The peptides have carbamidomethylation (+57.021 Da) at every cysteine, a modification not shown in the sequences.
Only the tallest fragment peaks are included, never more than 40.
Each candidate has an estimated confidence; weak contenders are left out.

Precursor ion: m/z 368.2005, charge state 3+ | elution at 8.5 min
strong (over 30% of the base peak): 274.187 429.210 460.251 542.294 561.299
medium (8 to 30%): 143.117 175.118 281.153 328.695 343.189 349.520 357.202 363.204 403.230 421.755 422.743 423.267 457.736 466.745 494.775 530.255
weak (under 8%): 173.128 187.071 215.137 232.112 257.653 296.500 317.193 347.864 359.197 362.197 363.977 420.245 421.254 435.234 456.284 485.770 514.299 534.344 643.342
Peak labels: 175.118 y1+, 187.071 GE internal, 215.137 IT internal, 274.187 y2+, 281.153 y5++, 362.197 p-H2O+++, 403.230 y3+, 429.210 b3+, 460.251 y4+, 514.299 a4+, 542.294 b4+, 561.299 y5+, 643.342 b5+
Best candidate: K[GG]GEITGEVR [more likely than not, 65%] or K[GG]GELTGEVR [less likely, 35%]
Neutral mass: 1101.580 Da

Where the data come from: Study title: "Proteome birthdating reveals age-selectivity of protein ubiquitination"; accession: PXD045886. Source organism: Homo sapiens. Cell lysis in urea, trypsin or Lys-C digestion (S-Trap), optional Ke-GG antibody enrichment of ubiquitin remnant peptides or high-pH StageTip fractionation; nanoLC C18 120 min gradient on Orbitrap Fusion Lumos, DDA with 500K MS1 for NeuCode quantification. Sample conditions: treatment: vehicle (DMSO). Proteins were proteolysed with trypsin. How were the spectra acquired? On Orbitrap Fusion Lumos, using HCD.